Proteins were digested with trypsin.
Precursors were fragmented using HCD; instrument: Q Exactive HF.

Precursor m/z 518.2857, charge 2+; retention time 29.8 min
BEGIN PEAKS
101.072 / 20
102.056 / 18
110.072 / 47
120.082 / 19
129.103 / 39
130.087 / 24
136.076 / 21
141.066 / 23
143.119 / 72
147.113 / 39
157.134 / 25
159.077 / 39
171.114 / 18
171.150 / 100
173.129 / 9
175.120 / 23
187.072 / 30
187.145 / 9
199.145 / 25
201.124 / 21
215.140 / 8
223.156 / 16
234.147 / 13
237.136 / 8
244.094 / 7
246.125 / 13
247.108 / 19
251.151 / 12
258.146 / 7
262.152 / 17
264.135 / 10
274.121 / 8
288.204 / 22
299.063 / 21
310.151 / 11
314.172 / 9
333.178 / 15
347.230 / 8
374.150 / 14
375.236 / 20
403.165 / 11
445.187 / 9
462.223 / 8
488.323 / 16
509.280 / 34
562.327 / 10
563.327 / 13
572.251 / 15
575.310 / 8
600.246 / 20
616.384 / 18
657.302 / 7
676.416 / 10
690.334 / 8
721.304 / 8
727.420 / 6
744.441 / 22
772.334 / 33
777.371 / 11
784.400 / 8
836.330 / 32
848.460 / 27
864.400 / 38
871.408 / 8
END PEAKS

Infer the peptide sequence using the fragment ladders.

The precursor ion (m/z 518.2857, charge 2+) has a neutral mass of 1034.557 Da.

y ladder as read from the C-terminus, with water plus a proton (19.018) as the base:
y1 175.120: +156.102 = R
y2 262.152: +87.032 = S
y3 375.236: +113.084 = L/I
y4 488.323: +113.087 = L/I
y5 616.384: +128.061 = Q
y6 744.441: +128.057 = Q
Step from the last y ion to MH+: 291.12 = a gap that could be Q + Y

Result: {291.12}QQLLSR, incomplete where a mass is shown. Any L could be I.

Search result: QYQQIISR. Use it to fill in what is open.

291.12 Da is QY, whose residues add up to 291.122.
Peptide mass: 1034.551 Da (calculated).

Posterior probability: 0.99
Annotated peaks: 101.07 = a1, 136.08 = immonium Y, 175.12 = y1, 262.15 = y2, 264.14 = a2, 274.12 = b2-H2O, 375.24 = y3, 403.17 = b3-NH3, 488.32 = y4, 509.28 = precursor-H2O(2+), 616.38 = y5, 727.42 = y6-NH3, 744.44 = y6